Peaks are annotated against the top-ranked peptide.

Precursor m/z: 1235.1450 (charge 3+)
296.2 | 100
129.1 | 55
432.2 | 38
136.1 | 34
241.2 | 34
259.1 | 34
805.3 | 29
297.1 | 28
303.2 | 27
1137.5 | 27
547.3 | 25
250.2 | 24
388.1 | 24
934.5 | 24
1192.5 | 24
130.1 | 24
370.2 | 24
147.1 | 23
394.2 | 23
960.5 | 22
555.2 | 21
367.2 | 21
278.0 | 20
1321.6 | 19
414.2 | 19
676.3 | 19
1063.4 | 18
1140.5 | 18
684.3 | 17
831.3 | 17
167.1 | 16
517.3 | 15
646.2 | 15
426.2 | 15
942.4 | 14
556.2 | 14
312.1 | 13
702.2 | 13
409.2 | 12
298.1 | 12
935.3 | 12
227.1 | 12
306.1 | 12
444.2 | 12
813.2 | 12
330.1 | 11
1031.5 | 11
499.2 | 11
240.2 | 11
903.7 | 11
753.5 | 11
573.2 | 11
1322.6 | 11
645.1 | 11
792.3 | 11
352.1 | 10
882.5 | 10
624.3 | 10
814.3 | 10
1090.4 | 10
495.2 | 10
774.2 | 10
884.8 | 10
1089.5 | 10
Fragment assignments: y1-18 = 129.1; y1 = 147.1; b2-98 = 167.1; b3-98 = 296.2; y3 = 303.2; b4-98 = 367.2; b3 = 394.2; b7^2+ = 426.2; y4 = 432.2; b5-98 = 495.2; y5 = 547.3; b9^2+ = 555.2; b6-98 = 624.3; y6 = 676.3; b14-98^2+ = 792.3; y7 = 805.3; y8 = 934.5; y8 M+1 = 935.3; y9 = 1063.4; b18-18^2+ = 1090.4; b10-98 or y19^2+ = 1140.5; y10 = 1192.5; y11 = 1321.6; y11 M+1 = 1322.6
Sequence: S(ph)PEAKEEEEEGEKEEEEEGQEEEEEEDEGVK
Probability correct: 99%
Calculated monoisotopic mass: 3702.4113 Da; Matched intensity: 47%; Bonds covered: 13 of 30; From protein: Neurofilament medium polypeptide (Nefm, P08553); Position in protein: 506-536; Taxon: Mus musculus; Neutral mass: 3702.413 Da; Order taken from the database: S1-E3, A4-E7, E10-Q20, G29-V30

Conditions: Sample organism: Mus musculus. Tandem mass spectra were obtained on Orbitrap Fusion Lumos. Fragment tolerance: 0.5 m/z.